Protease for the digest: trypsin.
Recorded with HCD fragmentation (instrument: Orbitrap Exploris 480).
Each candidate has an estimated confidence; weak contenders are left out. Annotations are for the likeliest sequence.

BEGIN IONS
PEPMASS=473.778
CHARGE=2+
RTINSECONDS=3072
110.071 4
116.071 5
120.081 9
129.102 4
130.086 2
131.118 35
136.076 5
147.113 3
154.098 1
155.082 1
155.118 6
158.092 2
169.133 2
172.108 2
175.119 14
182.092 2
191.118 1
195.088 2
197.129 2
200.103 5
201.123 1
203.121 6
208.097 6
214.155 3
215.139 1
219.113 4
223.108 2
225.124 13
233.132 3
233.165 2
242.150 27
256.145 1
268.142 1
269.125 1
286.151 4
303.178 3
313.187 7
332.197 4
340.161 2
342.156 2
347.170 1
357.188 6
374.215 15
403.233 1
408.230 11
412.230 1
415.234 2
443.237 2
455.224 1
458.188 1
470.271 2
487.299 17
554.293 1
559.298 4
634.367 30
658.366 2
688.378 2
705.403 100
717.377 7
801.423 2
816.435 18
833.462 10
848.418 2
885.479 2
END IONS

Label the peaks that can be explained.
120.081,imm F
158.092,y1-NH3+
172.108,int QA-CO
175.119,y1+
191.118,int AF-CO
200.103,int QA
214.155,a2+
219.113,int AF
225.124,b2-NH3+
242.150,b2+
286.151,y2-NH3+
303.178,y2+
313.187,b3+
332.197,int AFI
347.170,int QAF
357.188,y3-NH3+
374.215,y3+
403.233,int AFIA
470.271,y4-NH3+
487.299,y4+
634.367,y5+
688.378,y6-NH3+
705.403,y6+
816.435,y7-NH3+
833.462,y7+

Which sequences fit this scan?
LQAFIAQR (confidence 99%)

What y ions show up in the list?
y1, y2, y3, y4, y5, y6 and y7.

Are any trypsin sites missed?
Missed sites: 0.

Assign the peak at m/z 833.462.
The m/z 833.462 peak is y7+, meaning the last 7 residues (QAFIAQR), charge 1+.

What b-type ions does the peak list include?
b2 and b3.